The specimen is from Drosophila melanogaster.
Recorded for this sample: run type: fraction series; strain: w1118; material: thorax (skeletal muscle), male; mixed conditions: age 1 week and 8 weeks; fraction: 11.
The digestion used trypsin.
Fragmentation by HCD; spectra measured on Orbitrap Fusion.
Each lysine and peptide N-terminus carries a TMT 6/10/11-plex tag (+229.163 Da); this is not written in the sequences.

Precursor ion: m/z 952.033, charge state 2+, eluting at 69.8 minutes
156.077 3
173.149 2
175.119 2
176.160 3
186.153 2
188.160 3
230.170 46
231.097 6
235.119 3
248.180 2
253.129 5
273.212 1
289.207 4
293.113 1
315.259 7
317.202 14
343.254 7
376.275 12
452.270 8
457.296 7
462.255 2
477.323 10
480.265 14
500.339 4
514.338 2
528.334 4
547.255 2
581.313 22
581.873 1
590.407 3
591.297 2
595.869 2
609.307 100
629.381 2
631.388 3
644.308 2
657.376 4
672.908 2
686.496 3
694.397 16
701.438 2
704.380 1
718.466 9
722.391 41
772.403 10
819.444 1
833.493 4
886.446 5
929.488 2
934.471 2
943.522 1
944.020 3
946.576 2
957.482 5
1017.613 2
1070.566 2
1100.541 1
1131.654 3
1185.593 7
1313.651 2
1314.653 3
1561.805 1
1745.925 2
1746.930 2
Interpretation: INAEDNALDQITK
Confidence: near certain
Modifications: only the fixed ones; Theoretical neutral mass: 1902.0464 Da; Share of listed intensity explained: 37%; Bond coverage: 12 of 12; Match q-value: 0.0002; Stretches of unproven order: none
Identified fragments: y1 (376.28), y2 (477.32), y3 (590.41), y4 (718.47), y5 (833.49), y6 (946.58), y7 (1017.61), y8 (1131.65), b1 (343.25), b2 (457.30), b3 (528.33), b4 (657.38), b5 (772.40), b6 (886.45), b7 (957.48), b8 (1070.57), b9 (1185.59), b10 (1313.65), y4-NH3 (701.44), a1 (315.26), a3 (500.34), a4 (629.38), a7 (929.49), prec-NH3++ (943.52), tag ion (230.17), prec-NH3++ isotope (944.02), b10 isotope (1314.65)